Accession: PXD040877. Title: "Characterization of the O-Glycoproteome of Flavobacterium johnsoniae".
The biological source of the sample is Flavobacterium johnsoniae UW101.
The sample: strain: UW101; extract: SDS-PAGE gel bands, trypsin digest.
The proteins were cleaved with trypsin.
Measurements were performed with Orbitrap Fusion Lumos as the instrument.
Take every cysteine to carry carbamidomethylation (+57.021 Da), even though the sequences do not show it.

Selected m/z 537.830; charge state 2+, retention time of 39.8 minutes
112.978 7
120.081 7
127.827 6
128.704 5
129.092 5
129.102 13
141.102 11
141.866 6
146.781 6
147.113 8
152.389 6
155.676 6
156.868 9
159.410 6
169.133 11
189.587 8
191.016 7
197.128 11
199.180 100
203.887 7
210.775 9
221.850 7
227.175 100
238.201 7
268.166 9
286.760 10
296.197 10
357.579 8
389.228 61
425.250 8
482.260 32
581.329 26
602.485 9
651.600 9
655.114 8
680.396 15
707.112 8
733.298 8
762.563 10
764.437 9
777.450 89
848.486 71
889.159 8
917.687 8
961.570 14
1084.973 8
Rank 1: ILAPVVSFTK
Confidence in the match: 99%
PTMs: none | Chemical formula: C52H87N11O13 | Share of listed intensity explained: 72% | Protein: Peptidase S41 (Fjoh_3843, A5FD68) | Residues: 190-199 | Species: Flavobacterium johnsoniae
Marked peaks:
y1 +K 147.113
y4 +SFT 482.260
y5 +V 581.329
y6 +V 680.396
y7 +P 777.450
y7²⁺ 389.228
y8 +A 848.486
y9 +L 961.570
b2 +IL 227.175
y1-H2O 129.102
a2 199.180
int. PV-CO 169.133
int. PV 197.128
int. APV 268.166
int. PVV 296.197
immonium F 120.081